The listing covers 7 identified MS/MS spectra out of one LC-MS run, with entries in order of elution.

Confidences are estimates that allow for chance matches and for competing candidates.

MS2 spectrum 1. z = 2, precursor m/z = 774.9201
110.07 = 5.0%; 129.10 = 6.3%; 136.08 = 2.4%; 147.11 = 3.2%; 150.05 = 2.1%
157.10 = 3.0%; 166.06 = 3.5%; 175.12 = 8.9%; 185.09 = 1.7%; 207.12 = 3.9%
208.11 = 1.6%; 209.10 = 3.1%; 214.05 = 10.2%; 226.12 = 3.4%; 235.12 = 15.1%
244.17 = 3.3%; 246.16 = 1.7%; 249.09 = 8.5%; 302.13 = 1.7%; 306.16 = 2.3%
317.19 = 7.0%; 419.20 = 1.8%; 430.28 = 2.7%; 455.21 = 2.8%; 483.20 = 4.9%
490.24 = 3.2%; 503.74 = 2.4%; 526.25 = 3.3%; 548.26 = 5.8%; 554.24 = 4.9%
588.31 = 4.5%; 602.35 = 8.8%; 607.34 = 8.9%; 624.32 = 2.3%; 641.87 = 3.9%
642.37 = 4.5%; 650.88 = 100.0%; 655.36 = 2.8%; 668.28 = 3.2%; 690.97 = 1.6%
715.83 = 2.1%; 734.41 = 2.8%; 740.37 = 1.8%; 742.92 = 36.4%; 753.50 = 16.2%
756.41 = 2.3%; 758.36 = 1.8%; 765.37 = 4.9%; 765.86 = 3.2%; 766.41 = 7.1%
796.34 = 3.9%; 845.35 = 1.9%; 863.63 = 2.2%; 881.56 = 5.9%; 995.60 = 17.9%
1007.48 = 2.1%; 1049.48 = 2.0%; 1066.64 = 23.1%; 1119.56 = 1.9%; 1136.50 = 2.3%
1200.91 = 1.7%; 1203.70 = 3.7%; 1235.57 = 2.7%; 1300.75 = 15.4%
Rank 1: TM(ox)PHANQPILIAAR
Certainty: 0.99
Theoretical neutral mass: 1547.8242 Da | Species: Drosophila melanogaster | Observed mass: 1547.826 Da | Residues the ladder does not order: T1-M2, P8-I9
Annotated peaks: y(1) +R (175.12); y(2) +A (246.16); y(3) +A (317.19); y(4) +I (430.28); y(7) +PIL (753.50); y(8) +Q (881.56); y(9) +N (995.60); y(10) +A (1066.64); y(11) +H (1203.70); y(11) 2+ (602.35); y(12) +P (1300.75); y(12) 2+ (650.88); b(2) +TM(ox) (249.09); b(4) +PH (483.20); b(5) +A (554.24); b(6) +N (668.28); b(7) +Q (796.34); b(9) 2+ +PI (503.74); b(10) +L (1119.56); y(12)-NH3 2+ (642.37); b(2)-CH4SO (185.09); b(4)-CH4SO (419.20); b(5)-CH4SO (490.24); a(4) (455.21); a(5) (526.25); precursor-CH4SO 2+ (742.92); precursor-NH3 2+ (766.41); int(PH-CO) (207.12); int(HA) (209.10); int(QP) (226.12); int(PH) (235.12); int(PHA) (306.16); int(PHANQ) (548.26); immonium H (110.07)

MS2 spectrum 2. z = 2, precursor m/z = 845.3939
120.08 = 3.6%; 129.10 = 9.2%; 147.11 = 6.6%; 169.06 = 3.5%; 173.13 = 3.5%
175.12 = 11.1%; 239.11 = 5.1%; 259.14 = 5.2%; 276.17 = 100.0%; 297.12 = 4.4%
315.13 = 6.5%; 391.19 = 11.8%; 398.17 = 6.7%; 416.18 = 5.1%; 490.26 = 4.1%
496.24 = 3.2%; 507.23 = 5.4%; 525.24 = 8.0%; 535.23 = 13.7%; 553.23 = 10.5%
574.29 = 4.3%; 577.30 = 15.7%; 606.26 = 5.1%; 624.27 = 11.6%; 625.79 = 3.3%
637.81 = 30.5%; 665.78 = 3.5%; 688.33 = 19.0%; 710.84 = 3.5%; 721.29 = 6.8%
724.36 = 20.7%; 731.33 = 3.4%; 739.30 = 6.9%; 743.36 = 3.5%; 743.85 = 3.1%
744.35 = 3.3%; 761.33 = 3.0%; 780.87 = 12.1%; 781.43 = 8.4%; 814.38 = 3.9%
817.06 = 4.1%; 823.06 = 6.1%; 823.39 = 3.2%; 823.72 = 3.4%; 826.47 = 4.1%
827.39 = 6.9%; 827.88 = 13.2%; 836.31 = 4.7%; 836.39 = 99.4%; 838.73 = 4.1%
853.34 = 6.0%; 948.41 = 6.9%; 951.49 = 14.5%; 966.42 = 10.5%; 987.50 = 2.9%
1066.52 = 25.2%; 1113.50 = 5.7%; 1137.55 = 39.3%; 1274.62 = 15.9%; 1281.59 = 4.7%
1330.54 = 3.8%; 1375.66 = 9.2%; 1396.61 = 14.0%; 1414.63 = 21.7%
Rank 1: EGQTHADNIFSVDTR
Certainty: 0.99
Theoretical neutral mass: 1688.7754 Da | Observed mass: 1688.773 Da | Residues the ladder does not order: G2-Q3
Annotated peaks: y(1) +R (175.12); y(2) +T (276.17); y(3) +D (391.19); y(4) +V (490.26); y(5) +S (577.30); y(6) +F (724.36); y(8) +NI (951.49); y(9) +D (1066.52); y(10) +A (1137.55); y(11) +H (1274.62); y(11) 2+ (637.81); y(12) +T (1375.66); y(12) 2+ (688.33); y(14) 2+ +GQ (780.87); b(3) +EGQ (315.13); b(4) +T (416.18); b(5) +H (553.23); b(6) +A (624.27); b(7) +D (739.30); b(8) +N (853.34); b(9) +I (966.42); b(10) +F (1113.50); b(13) +SVD (1414.63); y(2)-NH3 (259.14); y(9)-NH3 2+ (525.24); y(13)-H2O 2+ (743.36); y(13)-NH3 2+ (743.85); b(2)-H2O (169.06); b(3)-H2O (297.12); b(4)-H2O (398.17); b(5)-H2O (535.23); b(6)-H2O (606.26); b(7)-H2O (721.29); b(8)-NH3 (836.31); b(9)-H2O (948.41); b(12)-H2O (1281.59); b(13)-H2O (1396.61); precursor-H2O 2+ (836.39); int(TH) (239.11); immonium F (120.08); y(13)-NH3 2+ isotope (744.35)

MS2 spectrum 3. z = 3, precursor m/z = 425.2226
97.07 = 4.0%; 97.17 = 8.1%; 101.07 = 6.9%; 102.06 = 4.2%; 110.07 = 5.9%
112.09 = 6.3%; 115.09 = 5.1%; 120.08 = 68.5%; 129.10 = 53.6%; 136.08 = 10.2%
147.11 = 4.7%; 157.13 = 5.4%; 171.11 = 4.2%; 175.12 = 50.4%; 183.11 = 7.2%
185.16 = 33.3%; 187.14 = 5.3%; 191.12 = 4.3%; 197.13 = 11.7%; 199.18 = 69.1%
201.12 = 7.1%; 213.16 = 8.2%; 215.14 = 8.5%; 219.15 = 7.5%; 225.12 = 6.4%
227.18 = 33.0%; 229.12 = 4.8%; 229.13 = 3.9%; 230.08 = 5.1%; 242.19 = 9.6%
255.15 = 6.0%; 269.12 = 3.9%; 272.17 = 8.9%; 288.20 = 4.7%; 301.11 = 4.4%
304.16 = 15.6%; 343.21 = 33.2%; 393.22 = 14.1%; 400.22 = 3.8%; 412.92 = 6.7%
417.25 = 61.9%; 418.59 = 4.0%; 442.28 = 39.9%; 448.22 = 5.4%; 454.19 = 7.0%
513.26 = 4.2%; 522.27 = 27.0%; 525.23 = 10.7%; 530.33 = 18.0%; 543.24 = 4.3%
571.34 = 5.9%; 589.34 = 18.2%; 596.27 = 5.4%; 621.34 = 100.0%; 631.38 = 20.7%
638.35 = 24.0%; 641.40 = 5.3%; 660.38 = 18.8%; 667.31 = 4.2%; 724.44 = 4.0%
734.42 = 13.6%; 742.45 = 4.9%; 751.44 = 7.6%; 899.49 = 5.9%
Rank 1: ELGGDAAAFVAPR
Certainty: 0.99
Theoretical neutral mass: 1272.6463 Da | Species: Drosophila melanogaster | Observed mass: 1272.646 Da | Residues the ladder does not order: E1-A6
Annotated peaks: y(1) +R (175.12); y(2) +P (272.17); y(3) +A (343.21); y(4) +V (442.28); y(5) +F (589.34); y(6) +A (660.38); b(6) (543.24); y(2)-NH3 (255.15); b(2)-H2O (225.12); b(5)-H2O (454.19); b(6)-H2O (525.23); b(7)-H2O (596.27); b(8)-H2O (667.31); a(1) (102.06); a(2) (215.14); int(GGD) (230.08); int(GGDA) (301.11); immonium R-NH3 (112.09); immonium F (120.08)

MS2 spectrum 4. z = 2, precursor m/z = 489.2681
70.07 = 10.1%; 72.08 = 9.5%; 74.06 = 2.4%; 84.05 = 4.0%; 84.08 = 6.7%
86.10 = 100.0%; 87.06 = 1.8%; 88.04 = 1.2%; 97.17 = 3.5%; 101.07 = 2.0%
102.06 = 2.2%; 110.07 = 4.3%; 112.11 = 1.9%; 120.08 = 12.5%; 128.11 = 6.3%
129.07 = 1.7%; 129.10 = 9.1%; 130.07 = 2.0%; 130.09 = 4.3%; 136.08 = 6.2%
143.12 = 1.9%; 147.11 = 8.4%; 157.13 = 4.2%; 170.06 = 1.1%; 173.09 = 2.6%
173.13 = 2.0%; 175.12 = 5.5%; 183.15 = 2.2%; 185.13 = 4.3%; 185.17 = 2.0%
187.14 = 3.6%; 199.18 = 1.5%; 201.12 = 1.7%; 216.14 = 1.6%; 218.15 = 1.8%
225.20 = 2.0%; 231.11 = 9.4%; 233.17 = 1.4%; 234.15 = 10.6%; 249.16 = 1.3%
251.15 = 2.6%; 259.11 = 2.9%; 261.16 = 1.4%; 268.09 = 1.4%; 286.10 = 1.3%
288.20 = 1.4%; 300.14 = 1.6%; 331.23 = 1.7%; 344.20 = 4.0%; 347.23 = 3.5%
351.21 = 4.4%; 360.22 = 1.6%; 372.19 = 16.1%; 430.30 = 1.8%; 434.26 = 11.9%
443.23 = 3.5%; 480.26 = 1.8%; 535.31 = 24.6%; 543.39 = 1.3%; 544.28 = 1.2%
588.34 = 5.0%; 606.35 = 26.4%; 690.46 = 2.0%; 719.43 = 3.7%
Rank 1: (pyro)-QFLATSLSK
Certainty: 0.99
Theoretical neutral mass: 976.5229 Da | Species: Drosophila melanogaster | Observed mass: 976.522 Da | Residues the ladder does not order: Q1-F2
Annotated peaks: y(1) +K (147.11); y(2) +S (234.15); y(3) +L (347.23); y(4) +S (434.26); y(5) +T (535.31); y(6) +A (606.35); y(7) +L (719.43); y(7) 2+ (360.22); b(2) +(pyro)-QF (259.11); b(3) +L (372.19); b(4) +A (443.23); b(5) +T (544.28); y(1)-H2O (129.10); y(1)-NH3 (130.09); y(2)-H2O (216.14); y(6)-H2O (588.34); y(7)-H2O 2+ (351.21); a(1) (84.05); a(2) (231.11); a(3) (344.20); precursor-H2O 2+ (480.26); int(LA-CO) (157.13); int(AT) (173.09); int(SL-CO) (173.13); int(LA) (185.13); int(SL) (201.12); int(FL-CO) (233.17); int(FL) (261.16); immonium T (74.06); immonium K-NH3 (84.08); immonium L/I (86.10); immonium Q (101.07); immonium F (120.08)

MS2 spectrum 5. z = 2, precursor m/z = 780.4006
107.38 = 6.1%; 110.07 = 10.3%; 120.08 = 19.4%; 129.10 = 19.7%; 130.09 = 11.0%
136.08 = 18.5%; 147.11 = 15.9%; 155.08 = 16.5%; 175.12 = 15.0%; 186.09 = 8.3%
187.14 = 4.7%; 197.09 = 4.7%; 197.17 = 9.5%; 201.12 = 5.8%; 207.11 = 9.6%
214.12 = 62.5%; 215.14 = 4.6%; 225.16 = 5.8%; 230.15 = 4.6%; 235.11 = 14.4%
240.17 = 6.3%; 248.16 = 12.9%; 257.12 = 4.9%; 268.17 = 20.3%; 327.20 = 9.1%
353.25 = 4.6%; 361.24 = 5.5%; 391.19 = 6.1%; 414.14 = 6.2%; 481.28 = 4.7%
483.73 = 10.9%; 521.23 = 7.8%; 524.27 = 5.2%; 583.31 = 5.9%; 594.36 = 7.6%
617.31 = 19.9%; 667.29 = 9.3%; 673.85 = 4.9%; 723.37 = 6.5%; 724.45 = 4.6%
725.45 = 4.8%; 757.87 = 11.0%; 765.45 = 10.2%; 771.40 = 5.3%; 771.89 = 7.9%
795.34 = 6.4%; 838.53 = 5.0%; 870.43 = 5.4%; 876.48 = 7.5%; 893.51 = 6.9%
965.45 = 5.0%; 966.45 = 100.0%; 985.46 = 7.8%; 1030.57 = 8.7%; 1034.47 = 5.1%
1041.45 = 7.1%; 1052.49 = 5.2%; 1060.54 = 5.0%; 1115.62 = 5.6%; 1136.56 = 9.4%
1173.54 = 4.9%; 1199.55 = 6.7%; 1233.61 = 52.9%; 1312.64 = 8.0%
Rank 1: C(nem)TSLHQGLSFLTK
Certainty: 0.99
Theoretical neutral mass: 1558.7814 Da | Species: Drosophila melanogaster | Observed mass: 1558.787 Da | Residues the ladder does not order: C1-L4, G7-L8
Annotated peaks: y(1) +K (147.11); y(2) +T (248.16); y(3) +L (361.24); y(7) (765.45); y(8) +Q (893.51); y(9) +H (1030.57); b(5) (667.29); b(6) +Q (795.34); b(8) +GL (965.45); b(9) +S (1052.49); b(10) +F (1199.55); b(11) +L (1312.64); y(1)-H2O (129.10); y(1)-NH3 (130.09); y(2)-H2O (230.15); y(8)-NH3 (876.48); b(9)-H2O (1034.47); precursor-H2O 2+ (771.40); precursor-NH3 2+ (771.89); immonium H (110.07); immonium F (120.08)

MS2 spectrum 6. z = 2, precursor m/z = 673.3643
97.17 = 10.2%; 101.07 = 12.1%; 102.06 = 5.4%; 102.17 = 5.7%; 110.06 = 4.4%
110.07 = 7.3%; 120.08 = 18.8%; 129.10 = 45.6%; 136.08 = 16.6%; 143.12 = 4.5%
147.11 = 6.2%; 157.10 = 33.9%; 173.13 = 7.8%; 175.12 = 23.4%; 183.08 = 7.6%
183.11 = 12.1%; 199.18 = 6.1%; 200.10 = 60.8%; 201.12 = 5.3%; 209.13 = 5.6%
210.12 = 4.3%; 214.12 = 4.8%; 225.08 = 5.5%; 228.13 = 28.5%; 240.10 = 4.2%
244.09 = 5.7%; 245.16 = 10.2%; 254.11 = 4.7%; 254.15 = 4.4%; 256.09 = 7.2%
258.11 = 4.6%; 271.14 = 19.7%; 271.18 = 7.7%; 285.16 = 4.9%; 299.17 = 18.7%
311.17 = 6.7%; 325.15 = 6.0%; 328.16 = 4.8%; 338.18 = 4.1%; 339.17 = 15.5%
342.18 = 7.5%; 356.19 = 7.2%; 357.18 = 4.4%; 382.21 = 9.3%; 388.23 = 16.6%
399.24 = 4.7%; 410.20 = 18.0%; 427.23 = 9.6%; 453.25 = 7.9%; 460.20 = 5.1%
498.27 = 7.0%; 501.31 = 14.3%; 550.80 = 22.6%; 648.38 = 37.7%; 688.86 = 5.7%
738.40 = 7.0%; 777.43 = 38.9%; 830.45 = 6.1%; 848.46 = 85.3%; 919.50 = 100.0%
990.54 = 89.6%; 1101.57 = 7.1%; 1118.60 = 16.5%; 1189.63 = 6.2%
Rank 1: GVAQAAAEFLNVR
Certainty: 0.99
Theoretical neutral mass: 1344.7150 Da | Species: Drosophila melanogaster | Observed mass: 1344.714 Da | Residues the ladder does not order: G1-V2, N11-V12
Annotated peaks: y(1) +R (175.12); y(3) +NV (388.23); y(4) +L (501.31); y(5) +F (648.38); y(6) +E (777.43); y(7) +A (848.46); y(8) +A (919.50); y(9) +A (990.54); y(10) +Q (1118.60); y(11) +A (1189.63); b(2) +GV (157.10); b(3) +A (228.13); b(4) +Q (356.19); b(5) +A (427.23); b(6) +A (498.27); y(7)-H2O (830.45); y(10)-NH3 (1101.57); y(10)-H2O 2+ (550.80); b(3)-H2O (210.12); b(4)-H2O (338.18); b(4)-NH3 (339.17); b(5)-NH3 (410.20); a(2) (129.10); a(5) (399.24); int(AQ) (200.10); int(NV) (214.12); int(AQA) (271.14); int(VAQ) (299.17); int(AQAA) (342.18); immonium Q (101.07); immonium E (102.06); immonium F (120.08)

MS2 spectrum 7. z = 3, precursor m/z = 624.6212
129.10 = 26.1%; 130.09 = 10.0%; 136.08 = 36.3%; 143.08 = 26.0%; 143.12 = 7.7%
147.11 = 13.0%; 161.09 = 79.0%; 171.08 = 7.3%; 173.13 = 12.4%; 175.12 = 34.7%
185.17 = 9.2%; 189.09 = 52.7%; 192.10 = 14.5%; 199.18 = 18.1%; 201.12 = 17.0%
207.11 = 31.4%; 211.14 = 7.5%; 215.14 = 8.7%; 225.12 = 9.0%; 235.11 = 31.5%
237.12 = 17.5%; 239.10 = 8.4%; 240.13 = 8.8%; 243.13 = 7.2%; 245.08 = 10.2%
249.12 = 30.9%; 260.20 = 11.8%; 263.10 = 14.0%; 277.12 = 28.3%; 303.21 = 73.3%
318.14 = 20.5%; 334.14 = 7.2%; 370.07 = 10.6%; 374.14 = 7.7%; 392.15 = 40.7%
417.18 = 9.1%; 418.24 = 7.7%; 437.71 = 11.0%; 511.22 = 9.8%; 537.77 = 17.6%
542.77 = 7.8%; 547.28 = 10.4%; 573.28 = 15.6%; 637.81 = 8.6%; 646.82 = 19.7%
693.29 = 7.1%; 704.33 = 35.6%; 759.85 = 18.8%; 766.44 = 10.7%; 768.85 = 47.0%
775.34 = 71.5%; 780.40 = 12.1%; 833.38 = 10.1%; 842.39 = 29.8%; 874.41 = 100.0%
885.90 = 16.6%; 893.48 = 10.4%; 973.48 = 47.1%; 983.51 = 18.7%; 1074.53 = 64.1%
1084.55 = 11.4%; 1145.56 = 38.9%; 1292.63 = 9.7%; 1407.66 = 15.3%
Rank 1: TSFEDFATVVC(nem)EDKR
Certainty: 0.99
Theoretical neutral mass: 1870.8407 Da | Species: Drosophila melanogaster | Observed mass: 1870.842 Da | Residues the ladder does not order: none
Annotated peaks: y(1) +R (175.12); y(2) +K (303.21); y(3) +D (418.24); y(4) +E (547.28); y(5) +C(nem) (775.34); y(6) +V (874.41); y(6) 2+ (437.71); y(7) +V (973.48); y(8) +T (1074.53); y(8) 2+ (537.77); y(9) +A (1145.56); y(9) 2+ (573.28); y(10) +F (1292.63); y(10) 2+ (646.82); y(11) +D (1407.66); y(11) 2+ (704.33); y(12) 2+ +E (768.85); y(13) 2+ +F (842.39); y(14) 2+ +S (885.90); b(2) +TS (189.09); y(10)-H2O 2+ (637.81); y(12)-H2O 2+ (759.85); y(13)-H2O 2+ (833.38); b(2)-H2O (171.08); b(3)-H2O (318.14); a(2) (161.09); int(TV-CO) (173.13); int(TV) (201.12); int(SF-CO) (207.11); int(SF) (235.11); int(ED) (245.08); int(FE-CO) (249.12); int(DF) (263.10); int(FE) (277.12); int(DFA) (334.14); int(FED-H2O) (374.14); int(FED) (392.15)

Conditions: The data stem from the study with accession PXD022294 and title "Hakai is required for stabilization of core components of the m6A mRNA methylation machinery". Taxon: Drosophila melanogaster. Conditions of this sample: strain: S2R+; material: cells; genotype: control knockdown (lacZ dsRNA). The proteins had been digested by trypsin. Mass spectrometer Q Exactive Plus, fragmentation HCD.